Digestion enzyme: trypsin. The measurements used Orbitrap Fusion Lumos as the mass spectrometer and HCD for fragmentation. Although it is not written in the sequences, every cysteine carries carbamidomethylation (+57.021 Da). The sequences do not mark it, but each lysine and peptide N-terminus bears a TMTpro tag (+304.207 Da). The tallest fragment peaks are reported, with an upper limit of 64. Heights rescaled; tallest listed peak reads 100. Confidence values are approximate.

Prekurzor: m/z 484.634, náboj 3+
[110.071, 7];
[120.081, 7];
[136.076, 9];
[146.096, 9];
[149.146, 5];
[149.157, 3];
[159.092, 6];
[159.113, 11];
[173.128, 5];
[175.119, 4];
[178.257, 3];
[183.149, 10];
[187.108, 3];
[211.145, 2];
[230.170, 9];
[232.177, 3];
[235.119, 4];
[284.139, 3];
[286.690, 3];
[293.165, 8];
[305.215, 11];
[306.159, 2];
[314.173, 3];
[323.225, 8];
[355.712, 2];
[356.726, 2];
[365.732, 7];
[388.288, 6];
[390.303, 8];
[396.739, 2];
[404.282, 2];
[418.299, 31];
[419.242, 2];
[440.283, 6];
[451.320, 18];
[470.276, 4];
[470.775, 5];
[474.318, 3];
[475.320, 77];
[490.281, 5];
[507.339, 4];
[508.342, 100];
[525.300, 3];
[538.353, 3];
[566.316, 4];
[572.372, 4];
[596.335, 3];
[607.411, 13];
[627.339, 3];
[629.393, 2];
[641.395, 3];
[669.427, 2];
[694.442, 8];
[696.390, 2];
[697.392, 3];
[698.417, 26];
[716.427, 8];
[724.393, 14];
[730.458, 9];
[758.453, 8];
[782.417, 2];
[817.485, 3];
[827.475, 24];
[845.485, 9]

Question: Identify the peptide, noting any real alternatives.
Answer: LGPWSVGK (very strong)

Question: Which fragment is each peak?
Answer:
  159.092 imm. W
  159.113 int(SV-28)
  187.108 int(SV)
  284.139 int(PW)
  305.215 cleaved tag
  390.303 a1
  418.299 b1
  451.320 y1
  475.320 b2
  508.342 y2
  572.372 b3
  607.411 y3
  694.442 y4
  730.458 a4
  758.453 b4
  817.485 a5
  827.475 b5-18
  845.485 b5